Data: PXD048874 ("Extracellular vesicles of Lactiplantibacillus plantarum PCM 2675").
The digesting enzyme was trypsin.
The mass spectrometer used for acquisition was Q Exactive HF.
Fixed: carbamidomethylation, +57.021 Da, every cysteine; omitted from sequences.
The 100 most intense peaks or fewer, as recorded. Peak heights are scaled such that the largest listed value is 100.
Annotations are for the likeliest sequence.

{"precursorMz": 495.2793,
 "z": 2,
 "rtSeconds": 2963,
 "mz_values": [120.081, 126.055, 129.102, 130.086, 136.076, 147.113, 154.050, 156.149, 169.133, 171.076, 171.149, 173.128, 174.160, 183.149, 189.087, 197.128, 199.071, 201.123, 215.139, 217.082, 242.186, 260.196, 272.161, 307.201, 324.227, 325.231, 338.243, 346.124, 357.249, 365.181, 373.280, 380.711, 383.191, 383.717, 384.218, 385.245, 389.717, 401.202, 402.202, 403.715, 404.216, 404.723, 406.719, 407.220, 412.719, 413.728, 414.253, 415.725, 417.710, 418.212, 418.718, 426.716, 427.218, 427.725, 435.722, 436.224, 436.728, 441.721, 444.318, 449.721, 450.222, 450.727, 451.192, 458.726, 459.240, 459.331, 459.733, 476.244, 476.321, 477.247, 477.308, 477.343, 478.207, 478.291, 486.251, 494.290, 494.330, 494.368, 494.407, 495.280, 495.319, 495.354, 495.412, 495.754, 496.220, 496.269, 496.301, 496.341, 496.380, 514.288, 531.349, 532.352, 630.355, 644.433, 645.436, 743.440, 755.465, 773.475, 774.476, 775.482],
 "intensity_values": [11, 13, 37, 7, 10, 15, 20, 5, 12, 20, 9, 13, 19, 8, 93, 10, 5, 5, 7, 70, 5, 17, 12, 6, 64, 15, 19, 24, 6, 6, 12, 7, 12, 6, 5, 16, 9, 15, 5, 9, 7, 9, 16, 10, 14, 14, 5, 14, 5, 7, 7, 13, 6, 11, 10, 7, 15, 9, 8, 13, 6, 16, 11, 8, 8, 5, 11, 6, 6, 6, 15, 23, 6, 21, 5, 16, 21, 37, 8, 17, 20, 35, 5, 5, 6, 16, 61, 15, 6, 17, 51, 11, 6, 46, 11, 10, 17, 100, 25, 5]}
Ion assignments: 147.113 (y1 +K), 260.196 (y2 +I), 373.280 (y3 +L), 444.318 (y4 +A), 531.349 (y5 +S), 644.433 (y6 +I), 773.475 (y7 +E), 217.082 (b2 +SE), 346.124 (b3 +E), 129.102 (y1-18), 130.086 (y1-17), 242.186 (y2-18), 755.465 (y7-18), 199.071 (b2-18), 189.087 (a2), 495.280 (parent(2+)), 272.161 (int(ISA)), 385.245 (int(ISAL)), 401.202 (int(EISA)), 402.202 (int(EISA) isotope), 532.352 (y5 isotope), 645.436 (y6 isotope), 774.476 (y7 isotope), 775.482 (y7 2nd isotope)
Shortlist:
- SEEISALIK (confidence 0.99)
Elemental formula: C43H76N10O16; Monoisotopic mass: 988.5441 Da; Intensity explained: 39%; Bond coverage: 7 of 8; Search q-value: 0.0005; Order not shown by the fragments: S1-E2